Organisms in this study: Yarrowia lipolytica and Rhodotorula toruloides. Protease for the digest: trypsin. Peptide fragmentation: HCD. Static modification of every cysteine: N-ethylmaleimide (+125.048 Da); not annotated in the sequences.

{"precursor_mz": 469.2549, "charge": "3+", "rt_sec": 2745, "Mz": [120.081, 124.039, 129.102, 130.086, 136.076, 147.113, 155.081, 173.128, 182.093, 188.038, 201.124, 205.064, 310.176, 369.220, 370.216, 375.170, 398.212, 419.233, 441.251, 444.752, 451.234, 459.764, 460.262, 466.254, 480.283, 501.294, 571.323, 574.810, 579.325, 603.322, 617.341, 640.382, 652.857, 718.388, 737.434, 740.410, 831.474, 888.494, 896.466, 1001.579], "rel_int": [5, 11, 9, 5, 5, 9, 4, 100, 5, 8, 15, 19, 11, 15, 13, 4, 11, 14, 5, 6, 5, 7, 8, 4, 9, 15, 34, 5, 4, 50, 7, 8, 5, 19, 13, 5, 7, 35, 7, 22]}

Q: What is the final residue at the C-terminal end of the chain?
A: K, lysine.

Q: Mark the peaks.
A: y1 at 147.113, y2 at 310.176, y4 at 480.283, y5 at 617.341, y6 at 718.388, y7 at 831.474, y8 at 888.494, y8++ at 444.752, y9 at 1001.579, y9++ at 501.294, y10++ at 574.810, y11++ at 603.322, y12++ at 652.857, b2 at 201.124, y1-H2O at 129.102, y1-NH3 at 130.086, y11-CH4SO++ at 571.323, a2 at 173.128, int GM[Oxidation] at 205.064, int GM[Oxidation]LG at 375.170, Y immonium at 136.076

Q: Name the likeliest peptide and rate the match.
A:
1) TVGM[Oxidation]LGITHGIYK 99%